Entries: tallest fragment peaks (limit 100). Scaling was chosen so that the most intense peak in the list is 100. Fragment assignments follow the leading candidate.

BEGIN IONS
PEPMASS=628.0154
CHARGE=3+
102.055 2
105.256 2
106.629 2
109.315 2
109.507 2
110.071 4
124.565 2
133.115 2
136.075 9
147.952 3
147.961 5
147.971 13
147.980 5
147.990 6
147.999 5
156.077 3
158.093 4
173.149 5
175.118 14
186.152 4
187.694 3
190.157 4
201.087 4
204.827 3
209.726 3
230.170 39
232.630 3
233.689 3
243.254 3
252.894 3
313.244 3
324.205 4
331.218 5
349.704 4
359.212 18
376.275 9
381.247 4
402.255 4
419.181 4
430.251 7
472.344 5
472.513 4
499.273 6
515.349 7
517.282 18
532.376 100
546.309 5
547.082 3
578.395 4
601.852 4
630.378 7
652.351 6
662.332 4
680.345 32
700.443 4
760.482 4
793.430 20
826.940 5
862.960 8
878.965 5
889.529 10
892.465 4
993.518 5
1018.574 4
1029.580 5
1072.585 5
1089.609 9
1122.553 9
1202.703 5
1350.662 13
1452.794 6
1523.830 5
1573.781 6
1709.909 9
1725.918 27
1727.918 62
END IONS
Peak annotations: y1 = 175.12; y2 = 532.38; y3++ = 324.21; y4 = 760.48; y5 = 889.53; y6 = 1018.57; y7 = 1089.61; y8 = 1202.70; y8++ = 601.85; y10 = 1452.79; y11 = 1523.83; b1 = 359.21; b2 = 430.25; b3 = 517.28; b4 = 680.35; b5 = 793.43; b7 = 993.52; b8 = 1122.55; b10 = 1350.66; y1-NH3 = 158.09; y2-NH3 = 515.35; y3-NH3 = 630.38; y7-NH3 = 1072.59; b3-H2O = 499.27; b4-H2O = 662.33; a1 = 331.22; a2 = 402.26; a4 = 652.35; internal AE = 201.09; imm E = 102.06; imm Y = 136.08; cleaved tag = 230.17
Call: [TMT6plex]-EASYIAEELDK[TMT6plex]R
Certainty: almost certain
Alternative assignments: none in contention
Chemical formula: C77[13C]8H138N18[15N]2O27
Bond coverage: 11 of 11
Neutral mass: 1881.024 Da

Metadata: Sample organism: Canis lupus familiaris. Recorded for this sample: strain: MDCK-II. The enzyme used for digestion was trypsin. The instrument in this experiment was Orbitrap Fusion Lumos.